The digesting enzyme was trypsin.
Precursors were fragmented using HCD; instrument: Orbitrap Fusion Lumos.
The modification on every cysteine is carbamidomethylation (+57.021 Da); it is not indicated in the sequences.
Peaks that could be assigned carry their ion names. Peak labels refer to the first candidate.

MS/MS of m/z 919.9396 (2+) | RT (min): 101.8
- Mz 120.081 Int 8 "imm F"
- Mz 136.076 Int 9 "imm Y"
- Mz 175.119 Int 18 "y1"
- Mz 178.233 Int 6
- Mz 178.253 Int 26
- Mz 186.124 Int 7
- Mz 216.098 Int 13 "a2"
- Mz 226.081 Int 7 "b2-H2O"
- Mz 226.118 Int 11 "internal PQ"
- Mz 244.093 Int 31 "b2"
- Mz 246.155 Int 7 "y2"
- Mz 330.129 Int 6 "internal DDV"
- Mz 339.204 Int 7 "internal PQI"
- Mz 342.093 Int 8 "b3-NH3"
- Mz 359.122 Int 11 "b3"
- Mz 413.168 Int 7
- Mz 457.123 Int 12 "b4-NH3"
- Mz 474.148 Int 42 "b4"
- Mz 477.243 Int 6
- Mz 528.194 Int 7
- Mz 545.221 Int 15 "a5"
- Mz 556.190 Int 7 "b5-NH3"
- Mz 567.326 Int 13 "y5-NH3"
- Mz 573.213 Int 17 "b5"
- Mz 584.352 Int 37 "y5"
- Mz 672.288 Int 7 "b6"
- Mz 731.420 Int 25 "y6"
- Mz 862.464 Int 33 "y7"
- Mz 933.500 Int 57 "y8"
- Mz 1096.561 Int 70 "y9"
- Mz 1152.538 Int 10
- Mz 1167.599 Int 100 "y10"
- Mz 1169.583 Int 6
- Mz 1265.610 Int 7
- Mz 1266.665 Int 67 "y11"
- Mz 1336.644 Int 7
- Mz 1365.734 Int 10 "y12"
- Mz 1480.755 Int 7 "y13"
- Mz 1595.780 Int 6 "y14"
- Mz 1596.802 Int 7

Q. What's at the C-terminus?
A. Arginine, i.e. R.

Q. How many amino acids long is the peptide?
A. It has 16 residues.

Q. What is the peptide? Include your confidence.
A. NEDDVVAYAMFPQIAR (prob. 99%)

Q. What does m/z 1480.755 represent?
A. m/z 1480.755 is identified as y13, representing the last 13 residues (DVVAYAMFPQIAR), charge 1+.